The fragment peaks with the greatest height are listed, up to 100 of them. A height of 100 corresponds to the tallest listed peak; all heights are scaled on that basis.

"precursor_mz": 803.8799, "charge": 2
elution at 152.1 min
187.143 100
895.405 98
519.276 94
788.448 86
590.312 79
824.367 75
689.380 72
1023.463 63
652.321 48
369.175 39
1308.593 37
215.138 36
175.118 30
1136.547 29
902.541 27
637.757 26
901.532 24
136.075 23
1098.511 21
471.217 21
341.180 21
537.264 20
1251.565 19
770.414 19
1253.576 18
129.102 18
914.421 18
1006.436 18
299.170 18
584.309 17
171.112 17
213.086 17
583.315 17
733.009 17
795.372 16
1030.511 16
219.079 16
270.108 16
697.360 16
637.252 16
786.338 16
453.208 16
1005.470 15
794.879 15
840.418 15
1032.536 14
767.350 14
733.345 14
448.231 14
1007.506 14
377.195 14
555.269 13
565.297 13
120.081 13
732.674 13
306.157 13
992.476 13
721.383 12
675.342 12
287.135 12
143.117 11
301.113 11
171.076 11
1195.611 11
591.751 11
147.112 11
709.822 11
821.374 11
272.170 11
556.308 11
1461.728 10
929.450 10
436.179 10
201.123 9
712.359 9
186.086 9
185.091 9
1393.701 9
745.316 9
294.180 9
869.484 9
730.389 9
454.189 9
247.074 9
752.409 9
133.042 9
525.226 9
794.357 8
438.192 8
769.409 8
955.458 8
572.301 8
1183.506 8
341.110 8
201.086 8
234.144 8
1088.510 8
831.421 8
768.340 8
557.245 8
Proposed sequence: LGQGDLQAGDGFAAMR
How sure: confident, 99%
Lower-ranked matches: none close
Modifications: none
Theoretical neutral mass: 1605.7569 Da
Error: -7.3 ppm
Backbone bonds with an ion: 13 of 15
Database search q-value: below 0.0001
Precursor neutral mass: 1605.745 Da
Ions assigned: {"y9+": 895.405, "y8+": 824.367, "y10+": 1023.463, "y6+": 652.321, "y13+": 1308.593, "y1+": 175.118, "y11+": 1136.547, "b5+": 471.217, "y12+": 1251.565, "y10-NH3+": 1006.436, "b3+": 299.170, "b2+": 171.112, "precursor-NH3++": 795.372, "b5-H2O+": 453.208, "precursor-H2O++": 794.879, "b9+": 840.418, "y7+": 767.350, "y4+": 448.231, "y3+": 377.195, "Imm-F": 120.081, "y2+": 306.157, "a2+": 143.117, "int QGD": 301.113, "y14-H2O++": 709.822, "b7+": 712.359, "b5-NH3+": 454.189}

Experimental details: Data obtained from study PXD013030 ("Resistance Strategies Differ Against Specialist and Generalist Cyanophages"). Digestion protease: trypsin. Run on Q Exactive, fragmented with HCD.